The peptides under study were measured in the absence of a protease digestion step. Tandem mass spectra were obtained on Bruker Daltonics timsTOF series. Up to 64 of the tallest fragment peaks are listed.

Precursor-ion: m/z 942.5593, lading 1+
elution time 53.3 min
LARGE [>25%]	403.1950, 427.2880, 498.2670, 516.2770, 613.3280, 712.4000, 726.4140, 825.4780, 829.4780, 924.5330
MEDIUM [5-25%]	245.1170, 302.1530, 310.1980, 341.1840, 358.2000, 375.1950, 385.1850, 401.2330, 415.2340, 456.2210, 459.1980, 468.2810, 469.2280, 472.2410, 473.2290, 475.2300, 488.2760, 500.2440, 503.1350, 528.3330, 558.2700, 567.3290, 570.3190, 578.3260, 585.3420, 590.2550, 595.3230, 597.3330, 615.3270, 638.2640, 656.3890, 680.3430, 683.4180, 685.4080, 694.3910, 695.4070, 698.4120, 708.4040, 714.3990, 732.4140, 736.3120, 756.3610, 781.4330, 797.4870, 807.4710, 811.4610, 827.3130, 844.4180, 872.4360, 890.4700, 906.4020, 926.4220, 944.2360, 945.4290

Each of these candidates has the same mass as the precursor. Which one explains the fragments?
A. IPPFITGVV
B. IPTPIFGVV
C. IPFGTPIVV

Best fit: C
Count the b and y ions that match: 4 for A, 4 for B and 11 for C.

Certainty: confident
Peaks accounted for: 358.2000 b3, 403.1950 internal PFGT, 415.2340 b4, 427.2880 y4, 488.2760 a5, 498.2670 b5-H2O, 500.2440 internal PFGTP, 516.2770 b5, 528.3330 y5, 567.3290 y6-H2O, 585.3420 y6, 595.3230 b6-H2O, 613.3280 b6, 698.4120 a7, 708.4040 b7-H2O, 714.3990 y7-H2O, 726.4140 b7, 732.4140 y7, 797.4870 a8, 807.4710 b8-H2O, 811.4610 y8-H2O, 825.4780 b8, 829.4780 y8, 924.5330 p-H2O